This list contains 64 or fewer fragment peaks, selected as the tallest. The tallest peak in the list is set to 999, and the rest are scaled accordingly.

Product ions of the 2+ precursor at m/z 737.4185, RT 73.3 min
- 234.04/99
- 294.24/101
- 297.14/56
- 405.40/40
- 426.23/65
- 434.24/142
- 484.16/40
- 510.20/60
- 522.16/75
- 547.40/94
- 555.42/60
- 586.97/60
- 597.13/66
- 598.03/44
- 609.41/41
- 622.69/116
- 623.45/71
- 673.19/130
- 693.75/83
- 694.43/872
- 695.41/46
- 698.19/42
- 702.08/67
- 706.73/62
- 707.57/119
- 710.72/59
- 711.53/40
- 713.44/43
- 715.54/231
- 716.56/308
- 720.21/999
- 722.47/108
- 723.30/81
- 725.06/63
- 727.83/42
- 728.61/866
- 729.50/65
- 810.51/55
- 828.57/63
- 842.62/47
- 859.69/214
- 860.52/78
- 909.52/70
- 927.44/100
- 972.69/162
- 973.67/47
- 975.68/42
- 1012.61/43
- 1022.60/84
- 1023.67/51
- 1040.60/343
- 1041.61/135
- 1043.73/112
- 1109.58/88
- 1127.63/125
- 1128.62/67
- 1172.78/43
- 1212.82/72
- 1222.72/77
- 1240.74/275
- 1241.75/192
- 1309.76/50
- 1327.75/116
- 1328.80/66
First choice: ETAEALGRVISISK, 0.99
Chemical formula: C63H112N18O22 | Theoretical neutral mass: 1472.8199 Da | Backbone bonds with an ion: 12 of 13 | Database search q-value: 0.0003 | Organism: Bacillus subtilis | Order not fixed by the main ion series: G7-R8
Explained peaks:
mz,ion
234.04,y(2)
434.24,y(4)
484.16,b(5)-H2O
547.40,y(5)
586.97,y(11)^2
622.69,y(12)^2
673.19,y(13)^2
728.61,precursor-H2O^2
810.51,b(8)-H2O
828.57,b(8)
842.62,y(8)-NH3
859.69,y(8)
860.52,y(8) isotope
909.52,b(9)-H2O
927.44,b(9)
972.69,y(9)
973.67,y(9) isotope
1012.61,a(10)
1022.60,b(10)-H2O
1040.60,b(10)
1041.61,b(10) isotope
1043.73,y(10)
1109.58,b(11)-H2O
1127.63,b(11)
1128.62,b(11) isotope
1172.78,y(11)
1212.82,a(12)
1222.72,b(12)-H2O
1240.74,b(12)
1241.75,b(12) isotope
1309.76,b(13)-H2O
1327.75,b(13)
1328.80,b(13) isotope

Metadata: Source organism: Bacillus subtilis subsp. subtilis str. 168. The sample: strain: 168 trp+; material: cells; extract: Lys-C digest; method: LTQ Orbitrap Elite, CID. How were the ions fragmented? By CID. The fragment scans are low resolution (about ±0.5 m/z).